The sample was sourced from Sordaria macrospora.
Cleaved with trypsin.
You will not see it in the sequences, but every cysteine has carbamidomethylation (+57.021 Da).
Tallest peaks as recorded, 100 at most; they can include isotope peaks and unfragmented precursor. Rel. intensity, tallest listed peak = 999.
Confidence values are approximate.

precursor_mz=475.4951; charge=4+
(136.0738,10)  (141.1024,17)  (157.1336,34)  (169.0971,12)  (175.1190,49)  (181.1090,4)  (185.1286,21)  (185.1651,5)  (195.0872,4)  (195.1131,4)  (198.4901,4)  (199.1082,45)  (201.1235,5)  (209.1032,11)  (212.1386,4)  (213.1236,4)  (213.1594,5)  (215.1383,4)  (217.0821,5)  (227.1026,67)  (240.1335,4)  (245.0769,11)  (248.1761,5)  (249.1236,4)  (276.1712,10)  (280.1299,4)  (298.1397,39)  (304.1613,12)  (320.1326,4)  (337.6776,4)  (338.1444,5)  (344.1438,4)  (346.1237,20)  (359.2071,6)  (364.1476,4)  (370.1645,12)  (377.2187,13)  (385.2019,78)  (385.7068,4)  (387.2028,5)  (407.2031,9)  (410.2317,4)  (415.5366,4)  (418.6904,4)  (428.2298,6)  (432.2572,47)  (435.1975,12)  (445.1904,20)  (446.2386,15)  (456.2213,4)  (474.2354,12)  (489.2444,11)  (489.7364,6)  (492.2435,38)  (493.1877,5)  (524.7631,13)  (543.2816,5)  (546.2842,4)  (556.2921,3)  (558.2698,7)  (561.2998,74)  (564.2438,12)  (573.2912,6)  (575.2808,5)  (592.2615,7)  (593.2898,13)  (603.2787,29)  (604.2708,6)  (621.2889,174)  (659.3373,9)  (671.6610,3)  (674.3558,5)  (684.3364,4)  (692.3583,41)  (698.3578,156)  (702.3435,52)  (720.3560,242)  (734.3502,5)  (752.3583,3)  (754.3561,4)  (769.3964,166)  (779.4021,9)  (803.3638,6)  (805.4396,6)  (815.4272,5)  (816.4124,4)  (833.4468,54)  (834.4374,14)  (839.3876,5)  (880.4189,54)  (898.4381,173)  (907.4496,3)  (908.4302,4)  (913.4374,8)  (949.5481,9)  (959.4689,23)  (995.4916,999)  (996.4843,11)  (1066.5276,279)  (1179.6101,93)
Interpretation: KFTDEVLAPEAHEKER
Probability: 99%
PTMs: none; Chemical formula: C83H131N23O28; Error: -1.1 ppm; Explained intensity: 90%; Bond coverage: 14 of 15; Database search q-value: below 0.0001; Protein: Cytochrome b5 heme-binding domain-containing protein (SMACR_05553, A0A8S9A050); Species: Sordaria macrospora; Measured neutral mass: 1897.951 Da; Order taken from the database: K1-F2
Peak labels: internal-AP-CO at 141.1024 | internal-LA-CO at 157.1336 | internal-AP at 169.0971 | y(1) at 175.1190 | internal-AH-CO at 181.1090 | internal-LA at 185.1286 | internal-VL-CO at 185.1651 | internal-PE-CO at 199.1082 | internal-AH at 209.1032 | internal-VL at 213.1594 | internal-TD at 217.0821 | internal-PE at 227.1026 | internal-DE at 245.0769 | a(2) at 248.1761 | internal-FT at 249.1236 | b(2) at 276.1712 | internal-APE-H2O at 280.1299 | internal-APE at 298.1397 | y(2) at 304.1613 | internal-EAH at 338.1444 | internal-DEV at 344.1438 | internal-TDE at 346.1237 | b(3)-H2O at 359.2071 | internal-FTD at 364.1476 | b(3) at 377.2187 | y(6)++ at 385.2019 | y(6)++ isotope at 385.7068 | y(3) at 432.2572 | internal-PEAH at 435.1975 | internal-TDEV at 445.1904 | y(8)-H2O++ at 489.2444 | y(8)-NH3++ at 489.7364 | b(4) at 492.2435 | y(9)-H2O++ at 524.7631 | y(4) at 561.2998 | internal-PEAHE at 564.2438 | a(5) at 593.2898 | b(5)-H2O at 603.2787 | b(5) at 621.2889 | a(6) at 692.3583 | y(5) at 698.3578 | b(6)-H2O at 702.3435 | b(6) at 720.3560 | y(6) at 769.3964 | b(7)-H2O at 815.4272 | b(7)-NH3 at 816.4124 | b(7) at 833.4468 | y(7) at 898.4381 | y(8) at 995.4916 | y(9) at 1066.5276 | y(10) at 1179.6101